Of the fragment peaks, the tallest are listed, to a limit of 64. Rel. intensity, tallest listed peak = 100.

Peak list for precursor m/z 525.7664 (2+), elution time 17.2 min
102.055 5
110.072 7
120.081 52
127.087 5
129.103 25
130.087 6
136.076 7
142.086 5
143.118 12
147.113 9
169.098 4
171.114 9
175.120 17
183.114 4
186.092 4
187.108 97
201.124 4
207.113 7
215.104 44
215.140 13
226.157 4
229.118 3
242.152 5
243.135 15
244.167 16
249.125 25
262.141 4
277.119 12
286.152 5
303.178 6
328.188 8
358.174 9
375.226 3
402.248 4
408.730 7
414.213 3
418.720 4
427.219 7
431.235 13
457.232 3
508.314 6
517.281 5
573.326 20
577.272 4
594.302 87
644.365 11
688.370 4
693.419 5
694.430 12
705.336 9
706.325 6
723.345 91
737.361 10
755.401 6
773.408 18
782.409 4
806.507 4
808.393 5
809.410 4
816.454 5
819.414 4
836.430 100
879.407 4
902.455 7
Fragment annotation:
175.120 y1 +R
303.178 y2 +Q
431.235 y3 +Q
594.302 y4 +Y
723.345 y5 +E
836.430 y6 +L
418.720 y6++
215.104 b2 +DV
328.188 b3 +L
457.232 b4 +E
286.152 y2-NH3
414.213 y3-NH3
577.272 y4-NH3
705.336 y5-H2O
706.325 y5-NH3
187.108 a2
215.140 int. LE-CO
243.135 int. LE
102.055 imm. E
136.076 imm. Y
Shortlist:
* DVLEYQQR: confident, 99%
Modified residues: none | Elemental formula: C45H71N13O16 | Monoisotopic mass: 1049.5142 Da | Mass error: +3.9 ppm | Backbone bonds with an ion: 6 of 7 | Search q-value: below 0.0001 | Protein: DNA repair protein RecN (recN, Q728Y9) | Organism: Nitratidesulfovibrio vulgaris | Residues the ladder does not order: D1-V2

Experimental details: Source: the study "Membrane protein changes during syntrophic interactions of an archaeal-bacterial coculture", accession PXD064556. Species listed for the study: Nitratidesulfovibrio vulgaris str. Hildenborough and Methanococcus maripaludis S2. Recorded for this sample: material: whole cells; medium: CCMA medium, anaerobic, 37 °C; time: stationary phase. The digesting enzyme was trypsin. Note that the data were acquired on Orbitrap Exploris 480 with HCD fragmentation.